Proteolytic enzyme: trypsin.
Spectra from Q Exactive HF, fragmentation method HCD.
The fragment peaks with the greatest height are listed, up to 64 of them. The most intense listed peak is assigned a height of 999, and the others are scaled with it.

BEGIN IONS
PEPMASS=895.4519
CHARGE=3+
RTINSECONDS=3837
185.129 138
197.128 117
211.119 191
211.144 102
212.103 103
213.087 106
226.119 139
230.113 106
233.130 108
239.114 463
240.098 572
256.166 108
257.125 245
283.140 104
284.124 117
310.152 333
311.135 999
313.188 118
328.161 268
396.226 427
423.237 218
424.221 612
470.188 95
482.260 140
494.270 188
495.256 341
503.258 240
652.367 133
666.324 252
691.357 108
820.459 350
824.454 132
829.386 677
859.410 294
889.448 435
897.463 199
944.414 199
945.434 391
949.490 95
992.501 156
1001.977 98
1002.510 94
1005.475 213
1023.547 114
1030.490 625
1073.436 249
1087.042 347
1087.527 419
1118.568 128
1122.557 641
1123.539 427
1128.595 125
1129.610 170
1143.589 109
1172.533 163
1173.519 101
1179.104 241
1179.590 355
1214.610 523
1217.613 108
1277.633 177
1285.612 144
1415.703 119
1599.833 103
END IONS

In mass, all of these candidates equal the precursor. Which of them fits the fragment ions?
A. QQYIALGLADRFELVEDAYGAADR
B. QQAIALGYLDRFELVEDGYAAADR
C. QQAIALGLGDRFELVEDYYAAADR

C: QQAIALGLGDRFELVEDYYAAADR. b and y ions that find a matching peak: 2 for A, 10 for B and 17 for C.

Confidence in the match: 99%
Annotated peaks:
* 503.258 = y5
* 666.324 = y6
* 829.386 = y7
* 944.414 = y8
* 1073.436 = y9
* 1172.533 = y10
* 1285.612 = y11
* 859.410 = y14 2+
* 945.434 = y16 2+
* 1001.977 = y17 2+
* 1030.490 = y18 2+
* 1087.042 = y19 2+
* 1122.557 = y20 2+
* 1179.104 = y21 2+
* 1214.610 = y22 2+
* 257.125 = b2
* 328.161 = b3
* 239.114 = b2-H2O
* 240.098 = b2-NH3
* 310.152 = b3-H2O
* 311.135 = b3-NH3
* 423.237 = b4-H2O
* 424.221 = b4-NH3
* 494.270 = b5-H2O
* 495.256 = b5-NH3
* 691.357 = b13-H2O 2+
* 1118.568 = b20-NH3 2+
* 889.448 = precursor-H2O 3+
* 185.129 = int AI
* 256.166 = int AIA
* 313.188 = int QAI